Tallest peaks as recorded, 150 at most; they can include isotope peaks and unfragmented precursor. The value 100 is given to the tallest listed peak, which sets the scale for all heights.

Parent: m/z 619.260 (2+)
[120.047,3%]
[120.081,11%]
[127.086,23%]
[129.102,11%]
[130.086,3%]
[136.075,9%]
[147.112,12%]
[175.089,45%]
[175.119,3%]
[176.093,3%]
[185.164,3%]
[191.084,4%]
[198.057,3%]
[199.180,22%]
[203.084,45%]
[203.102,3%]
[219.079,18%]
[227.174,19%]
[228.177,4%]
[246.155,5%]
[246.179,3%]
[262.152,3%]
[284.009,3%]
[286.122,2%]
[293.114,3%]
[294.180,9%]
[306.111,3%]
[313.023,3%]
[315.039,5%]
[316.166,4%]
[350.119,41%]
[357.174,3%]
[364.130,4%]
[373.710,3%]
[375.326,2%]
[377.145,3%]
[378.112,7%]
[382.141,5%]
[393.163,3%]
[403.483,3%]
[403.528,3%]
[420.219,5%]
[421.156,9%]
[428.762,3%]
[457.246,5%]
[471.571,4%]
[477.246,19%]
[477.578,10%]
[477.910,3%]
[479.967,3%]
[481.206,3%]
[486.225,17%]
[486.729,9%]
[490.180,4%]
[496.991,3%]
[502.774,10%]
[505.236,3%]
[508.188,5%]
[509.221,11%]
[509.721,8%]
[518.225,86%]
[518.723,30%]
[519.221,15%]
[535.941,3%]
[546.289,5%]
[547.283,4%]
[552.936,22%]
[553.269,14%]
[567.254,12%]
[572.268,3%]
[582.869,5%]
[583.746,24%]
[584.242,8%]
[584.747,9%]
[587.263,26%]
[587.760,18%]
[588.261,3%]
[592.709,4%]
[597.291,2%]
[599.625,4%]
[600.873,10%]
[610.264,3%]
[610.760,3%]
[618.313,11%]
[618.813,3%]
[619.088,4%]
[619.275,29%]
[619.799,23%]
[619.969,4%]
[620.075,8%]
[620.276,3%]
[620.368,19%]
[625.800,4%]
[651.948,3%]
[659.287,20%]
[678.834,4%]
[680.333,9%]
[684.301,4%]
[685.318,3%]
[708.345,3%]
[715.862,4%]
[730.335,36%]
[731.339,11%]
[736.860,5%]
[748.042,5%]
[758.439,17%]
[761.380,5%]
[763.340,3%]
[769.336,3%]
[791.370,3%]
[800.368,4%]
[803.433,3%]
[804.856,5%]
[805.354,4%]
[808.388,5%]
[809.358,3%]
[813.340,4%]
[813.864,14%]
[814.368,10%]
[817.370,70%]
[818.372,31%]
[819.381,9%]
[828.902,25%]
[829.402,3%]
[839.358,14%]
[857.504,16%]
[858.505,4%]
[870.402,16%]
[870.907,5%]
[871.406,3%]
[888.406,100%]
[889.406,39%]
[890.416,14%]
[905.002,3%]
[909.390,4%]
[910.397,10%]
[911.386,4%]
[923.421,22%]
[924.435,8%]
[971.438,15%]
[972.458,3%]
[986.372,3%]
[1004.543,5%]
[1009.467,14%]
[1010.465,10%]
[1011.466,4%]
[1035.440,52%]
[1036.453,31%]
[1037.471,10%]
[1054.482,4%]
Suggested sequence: AMM[Oxidation]ASASDYFK - firm
Modified residues: oxidation on M3 | Molecular formula: C53H80N12O18S2 | Explained intensity: 54% | Observed mass: 1236.505 Da | Order not fixed by the main ion series: A6-S7
What each peak is:
- 120.081: immonium F
- 129.102: y1-H2O
- 130.086: y1-NH3
- 136.075: immonium Y
- 147.112: y1
- 175.089: a2
- 176.093: a2 isotope
- 191.084: M[Oxidation]A-CO internal
- 203.084: b2
- 219.079: M[Oxidation]A internal
- 286.122: b3-CH4SO
- 294.180: y2
- 306.111: M[Oxidation]AS internal
- 350.119: b3
- 377.145: M[Oxidation]ASA internal
- 393.163: a4
- 421.156: b4
- 457.246: y3
- 486.225: y9-CH4SO^2
- 486.729: y9-CH4SO^2 isotope
- 490.180: b5-H2O
- 508.188: b5
- 509.221: y9-H2O^2
- 509.721: y9-H2O^2 isotope
- 518.225: y9^2
- 518.723: y9^2 isotope
- 519.221: y9^2 2nd isotope
- 572.268: y4
- 583.746: y10^2
- 587.263: precursor-CH4SO^2
- 587.760: precursor-CH4SO^2 isotope
- 588.261: precursor-CH4SO^2 2nd isotope
- 610.264: precursor-H2O^2
- 730.335: y6
- 731.339: y6 isotope
- 817.370: y7
- 818.372: y7 isotope
- 819.381: y7 2nd isotope
- 870.402: y8-H2O
- 871.406: y8-H2O isotope
- 888.406: y8
- 889.406: y8 isotope
- 890.416: y8 2nd isotope
- 971.438: y9-CH4SO
- 1035.440: y9

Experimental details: The sample comes from Homo sapiens. The protease here was trypsin. Fragmentation technique: HCD.